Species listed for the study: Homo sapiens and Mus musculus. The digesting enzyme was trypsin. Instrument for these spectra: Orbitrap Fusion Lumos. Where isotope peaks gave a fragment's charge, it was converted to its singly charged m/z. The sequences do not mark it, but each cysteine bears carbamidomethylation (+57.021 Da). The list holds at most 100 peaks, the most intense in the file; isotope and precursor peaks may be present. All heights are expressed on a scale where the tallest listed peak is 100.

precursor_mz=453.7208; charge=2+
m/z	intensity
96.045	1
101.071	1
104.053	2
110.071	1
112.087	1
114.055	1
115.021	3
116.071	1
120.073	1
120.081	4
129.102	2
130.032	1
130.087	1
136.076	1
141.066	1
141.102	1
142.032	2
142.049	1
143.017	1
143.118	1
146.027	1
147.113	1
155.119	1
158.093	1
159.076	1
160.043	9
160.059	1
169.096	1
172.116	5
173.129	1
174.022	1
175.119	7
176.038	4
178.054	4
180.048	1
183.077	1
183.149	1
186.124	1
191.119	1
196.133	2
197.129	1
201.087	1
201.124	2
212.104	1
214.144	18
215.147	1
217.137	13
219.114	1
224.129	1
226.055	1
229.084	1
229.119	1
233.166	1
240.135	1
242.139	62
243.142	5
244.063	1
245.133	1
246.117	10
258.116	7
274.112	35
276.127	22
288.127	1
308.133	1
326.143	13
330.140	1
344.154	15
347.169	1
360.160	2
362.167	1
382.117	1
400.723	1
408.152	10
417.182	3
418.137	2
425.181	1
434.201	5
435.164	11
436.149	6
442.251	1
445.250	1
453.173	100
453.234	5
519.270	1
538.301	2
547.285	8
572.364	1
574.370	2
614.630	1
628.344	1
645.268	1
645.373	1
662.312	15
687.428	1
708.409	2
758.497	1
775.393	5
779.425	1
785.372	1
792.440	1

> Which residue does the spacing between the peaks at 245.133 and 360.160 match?
The match is aspartate (D): gap 115.027, residue mass 115.027.

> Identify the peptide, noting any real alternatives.
MLDISGDR
How sure: confident
Next best: none

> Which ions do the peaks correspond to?
104.053 is M immonium, 112.087 is R-NH3 immonium, 158.093 is y1-NH3, 175.119 is y1, 217.137 is a2, 245.133 is b2, 330.140 is y3-NH3, 347.169 is y3, 360.160 is b3, 434.201 is y4, 547.285 is y5, 662.312 is y6, 775.393 is y7

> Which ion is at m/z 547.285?
The peak at m/z 547.285 is y5: the last 5 residues (ISGDR), charge 1+.